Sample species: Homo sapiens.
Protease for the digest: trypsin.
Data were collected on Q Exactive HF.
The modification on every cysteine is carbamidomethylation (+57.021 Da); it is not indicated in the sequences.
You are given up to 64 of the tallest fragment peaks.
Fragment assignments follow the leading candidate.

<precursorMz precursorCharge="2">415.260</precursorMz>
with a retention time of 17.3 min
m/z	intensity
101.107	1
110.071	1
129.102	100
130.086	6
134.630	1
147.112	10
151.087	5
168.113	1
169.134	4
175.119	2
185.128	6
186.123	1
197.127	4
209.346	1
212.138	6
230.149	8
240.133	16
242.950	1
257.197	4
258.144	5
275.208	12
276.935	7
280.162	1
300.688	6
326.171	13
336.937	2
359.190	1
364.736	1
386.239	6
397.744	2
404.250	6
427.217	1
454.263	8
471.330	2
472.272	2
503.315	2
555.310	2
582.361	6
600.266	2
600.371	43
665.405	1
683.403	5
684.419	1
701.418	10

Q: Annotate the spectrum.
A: y1 +K at 147.112, y2 +K at 275.208, y3 +E at 404.250, y4 +V at 503.315, y5 +P at 600.371, y5++ at 300.688, y6 +T at 701.418, b2 +KT at 230.149, b5 +PVE at 555.310, b6 +K at 683.403, y1-H2O at 129.102, y1-NH3 at 130.086, y2-H2O at 257.197, y3-H2O at 386.239, y5-H2O at 582.361, b2-H2O at 212.138, b6-H2O at 665.405, a1 at 101.107, int(PVE) at 326.171, int(TPVE) at 427.217, int(PVEK) at 454.263

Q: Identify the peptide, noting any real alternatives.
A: KTPVEKK (almost certain)